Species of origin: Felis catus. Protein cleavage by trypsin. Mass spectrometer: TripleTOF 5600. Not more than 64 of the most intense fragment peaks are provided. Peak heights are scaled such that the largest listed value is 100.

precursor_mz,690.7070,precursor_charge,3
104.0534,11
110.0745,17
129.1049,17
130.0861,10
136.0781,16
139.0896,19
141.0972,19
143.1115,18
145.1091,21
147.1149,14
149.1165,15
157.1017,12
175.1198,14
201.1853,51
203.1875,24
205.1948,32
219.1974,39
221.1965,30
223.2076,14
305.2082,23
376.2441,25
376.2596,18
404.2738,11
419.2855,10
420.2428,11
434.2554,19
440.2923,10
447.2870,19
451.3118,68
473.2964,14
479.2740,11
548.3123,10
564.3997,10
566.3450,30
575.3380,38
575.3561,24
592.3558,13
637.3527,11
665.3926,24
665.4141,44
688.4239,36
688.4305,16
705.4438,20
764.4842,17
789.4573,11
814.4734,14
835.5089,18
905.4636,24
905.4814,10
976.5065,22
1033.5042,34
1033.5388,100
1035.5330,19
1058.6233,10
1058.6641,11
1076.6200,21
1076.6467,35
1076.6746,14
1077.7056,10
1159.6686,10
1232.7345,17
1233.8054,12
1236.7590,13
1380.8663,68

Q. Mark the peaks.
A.
451.3118 y1
566.3450 y2
665.4141 y3
764.4842 y4
835.5089 y5
376.2441 b1
447.2870 b2
575.3380 b3
688.4305 b4
905.4814 b6
976.5065 b7
1033.5388 b8
1076.6200 y8-H2O
419.2855 a2
104.0534 Imm-M

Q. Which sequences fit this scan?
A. (itraq8)-AAQLC(cam)GAGMAAVVDK(itraq8) (confidence 99%)